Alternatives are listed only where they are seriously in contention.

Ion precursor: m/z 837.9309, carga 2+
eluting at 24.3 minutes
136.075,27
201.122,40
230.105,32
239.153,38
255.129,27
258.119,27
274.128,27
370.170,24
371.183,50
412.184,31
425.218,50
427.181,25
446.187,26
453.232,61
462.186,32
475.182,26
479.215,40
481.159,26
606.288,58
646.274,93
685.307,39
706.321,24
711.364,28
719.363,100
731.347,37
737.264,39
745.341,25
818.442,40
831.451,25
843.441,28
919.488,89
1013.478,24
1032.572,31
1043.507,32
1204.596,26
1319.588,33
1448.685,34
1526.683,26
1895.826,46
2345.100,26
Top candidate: LLEDGDLTVIGDRGTT (0.90)
Chemical formula: C70H119N19O28
Calculated monoisotopic mass: 1673.8472 Da
Error: +0.0 ppm
Share of listed intensity explained: 27%
Cleavages seen: 6 of 15
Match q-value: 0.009
Source protein: ATP-binding cassette sub-family C member 4 (ABCC4, O15439)
Location: 519-534
Precursor neutral mass: 1673.847 Da
Residues whose order the peaks leave open: E3-D6, G11-T16
Matched peaks:
  453.232 b(4)-H2O
  606.288 y(6)
  719.363 y(7)
  818.442 y(8)
  919.488 y(9)
  1032.572 y(10)
  1448.685 y(14)

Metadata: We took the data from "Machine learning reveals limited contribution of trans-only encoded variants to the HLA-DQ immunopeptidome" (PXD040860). This sample is of Homo sapiens origin. Protease: none. MS used: TripleTOF 5600.